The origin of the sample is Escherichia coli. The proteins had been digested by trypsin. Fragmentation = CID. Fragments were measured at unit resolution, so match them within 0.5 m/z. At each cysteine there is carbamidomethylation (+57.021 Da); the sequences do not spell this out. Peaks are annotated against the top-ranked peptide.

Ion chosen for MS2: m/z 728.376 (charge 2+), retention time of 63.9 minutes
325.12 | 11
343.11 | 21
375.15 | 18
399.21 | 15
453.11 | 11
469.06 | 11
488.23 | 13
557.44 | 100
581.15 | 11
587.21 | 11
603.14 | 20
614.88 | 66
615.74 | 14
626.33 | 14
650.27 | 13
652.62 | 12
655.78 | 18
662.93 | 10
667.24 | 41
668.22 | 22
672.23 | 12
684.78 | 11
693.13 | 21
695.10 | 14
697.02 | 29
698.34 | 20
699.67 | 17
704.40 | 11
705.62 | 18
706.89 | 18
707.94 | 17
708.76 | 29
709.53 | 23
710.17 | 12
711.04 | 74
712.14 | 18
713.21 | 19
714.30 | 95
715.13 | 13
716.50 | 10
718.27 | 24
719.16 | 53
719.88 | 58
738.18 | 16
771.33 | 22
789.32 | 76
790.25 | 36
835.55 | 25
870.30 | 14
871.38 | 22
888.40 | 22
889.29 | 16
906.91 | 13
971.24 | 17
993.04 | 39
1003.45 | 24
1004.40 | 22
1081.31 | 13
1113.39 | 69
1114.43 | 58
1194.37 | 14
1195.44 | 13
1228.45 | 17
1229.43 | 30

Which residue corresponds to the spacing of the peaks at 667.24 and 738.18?
They sit 70.94 apart, and that matches alanine (A) (residue mass 71.04).

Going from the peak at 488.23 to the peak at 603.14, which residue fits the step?
Subtraction gives 114.91, which matches the residue mass of aspartate (D) (115.03).

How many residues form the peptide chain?
Its length is 13 residues.

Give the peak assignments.
375.15 (y3) | 488.23 (y4) | 603.14 (y5) | 718.27 (y6) | 789.32 (y7) | 888.40 (y8) | 1113.39 (y10) | 557.44 (y10^2) | 1228.45 (y11) | 614.88 (y11^2) | 343.11 (b3) | 667.24 (b6) | 738.18 (b7) | 1081.31 (b10) | 1194.37 (b11) | 771.33 (y7-H2O) | 871.38 (y8-NH3) | 325.12 (b3-H2O) | 650.27 (b6-NH3) | 719.16 (p-H2O^2) | 668.22 (b6 M+1) | 790.25 (y7 M+1) | 889.29 (y8 M+1) | 1114.43 (y10 M+1)

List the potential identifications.
INDPQVADDILSR [secure]

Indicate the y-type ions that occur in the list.
y3, y4, y5, y6, y7, y8, y10 and y11.